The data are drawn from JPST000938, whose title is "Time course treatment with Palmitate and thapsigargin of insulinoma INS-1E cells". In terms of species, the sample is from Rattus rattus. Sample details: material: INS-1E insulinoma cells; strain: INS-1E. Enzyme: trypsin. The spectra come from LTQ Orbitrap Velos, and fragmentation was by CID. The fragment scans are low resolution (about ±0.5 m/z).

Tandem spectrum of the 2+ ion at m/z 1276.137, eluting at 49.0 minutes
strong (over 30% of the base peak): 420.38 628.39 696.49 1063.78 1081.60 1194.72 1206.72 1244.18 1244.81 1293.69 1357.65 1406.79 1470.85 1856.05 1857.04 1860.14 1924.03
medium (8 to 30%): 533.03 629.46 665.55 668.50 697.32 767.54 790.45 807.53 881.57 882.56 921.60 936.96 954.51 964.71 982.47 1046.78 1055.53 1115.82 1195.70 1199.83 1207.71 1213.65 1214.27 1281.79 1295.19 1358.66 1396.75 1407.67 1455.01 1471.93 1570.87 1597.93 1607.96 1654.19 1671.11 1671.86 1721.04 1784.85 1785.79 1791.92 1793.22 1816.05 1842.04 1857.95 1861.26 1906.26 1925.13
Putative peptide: (itraq8)-DLYANTVLSGGTTM(diox)YPGIADR - 0.85; alternatively something else - 0.15
Theoretical neutral mass: 2550.2579 Da | Matched intensity: 56% | Backbone bonds with an ion: 12 of 20 | Residues the ladder does not order: L2-Y3, G11-T12, M14-Y15, P16-R21
Ions assigned:
420.38 b1
628.39 y6
629.46 y6 isotope
668.50 a3
696.49 b3
697.32 b3 isotope
767.54 b4
881.57 b5
882.56 b5 isotope
954.51 y8
964.71 b6-H2O
982.47 b6
1055.53 y9
1081.60 b7
1194.72 b8
1195.70 b8 isotope
1213.65 y11
1281.79 b9
1357.65 y13
1358.66 y13 isotope
1470.85 y14
1471.93 y14 isotope
1597.93 b13
1784.85 y17
1785.79 y17 isotope
1856.05 y18
1857.04 y18 isotope
1924.03 b15
1925.13 b15 isotope